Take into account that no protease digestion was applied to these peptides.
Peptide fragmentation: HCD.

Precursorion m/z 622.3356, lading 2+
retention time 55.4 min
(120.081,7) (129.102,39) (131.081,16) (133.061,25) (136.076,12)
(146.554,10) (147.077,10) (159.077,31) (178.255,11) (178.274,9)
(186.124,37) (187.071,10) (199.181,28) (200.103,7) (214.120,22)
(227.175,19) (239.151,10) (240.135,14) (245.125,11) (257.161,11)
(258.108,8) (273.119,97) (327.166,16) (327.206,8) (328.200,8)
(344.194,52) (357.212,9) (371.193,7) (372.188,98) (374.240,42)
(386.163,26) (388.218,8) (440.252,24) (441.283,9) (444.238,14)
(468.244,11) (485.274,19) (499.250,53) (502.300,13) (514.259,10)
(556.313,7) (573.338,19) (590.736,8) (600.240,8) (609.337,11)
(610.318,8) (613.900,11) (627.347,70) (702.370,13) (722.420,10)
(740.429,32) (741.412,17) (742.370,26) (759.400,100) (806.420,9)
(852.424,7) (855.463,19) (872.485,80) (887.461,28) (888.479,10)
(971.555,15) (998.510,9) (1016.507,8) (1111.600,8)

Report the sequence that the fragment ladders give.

At charge 2+, a precursor m/z of 622.3356 gives a neutral mass of 1242.657 Da.

y ladder, read from the C-terminal end, beginning with water plus a proton (19.018):
y1 133.061: +114.043 = N
y3 374.240: +241.179 = perhaps K + L/I (order unknown)
y4 502.300: +128.060 = Q
y5 573.338: +71.038 = A
y6 702.370: +129.032 = E
y7 759.400: +57.030 = G
y8 872.485: +113.085 = L/I
y9 971.555: +99.070 = V
MH+ exceeds the last y ion by 272.11, corresponding to a gap (residues unknown)

b series, read from the N-terminus, starting from a proton (1.007):
b2 159.077: +158.070 = perhaps A + S, or G + T (order unknown)
b3 273.119: +114.042 = N
b4 372.188: +99.069 = V
b5 485.274: +113.086 = L/I
b ion 742.370: +257.096 = perhaps E + Q (order unknown)
b ion 1111.600: +369.230 = a gap (residues unknown)
The whole peptide (MH+ - H2O) lies 114.05 above the last b ion, matching N

That gives [gap 158.070]NVLGEAQ[gap 241.179]N; these steps do not settle the rest. L = Leu or Ile.

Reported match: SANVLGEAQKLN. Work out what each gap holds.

- SA: calculated 158.069, observed 158.070
- KL: calculated 241.179, observed 241.179
Its calculated mass is 1242.657 Da, and the precursor gives 1242.657.

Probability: 0.99
Identified fragments: [(133.061, "y1"), (374.240, "y3"), (502.300, "y4"), (573.338, "y5"), (702.370, "y6"), (759.400, "y7"), (872.485, "y8"), (971.555, "y9"), (159.077, "b2"), (273.119, "b3"), (372.188, "b4"), (485.274, "b5"), (742.370, "b8"), (1111.600, "b11"), (556.313, "b11++"), (357.212, "y3-NH3"), (371.193, "y7-H2O++"), (855.463, "y8-NH3"), (468.244, "b5-NH3"), (852.424, "b9-H2O"), (131.081, "a2"), (245.125, "a3"), (344.194, "a4"), (186.124, "int NV-CO"), (187.071, "int GE"), (200.103, "int AQ"), (214.120, "int NV"), (257.161, "int QK"), (258.108, "int GEA"), (328.200, "int AQK"), (441.283, "int AQKL")]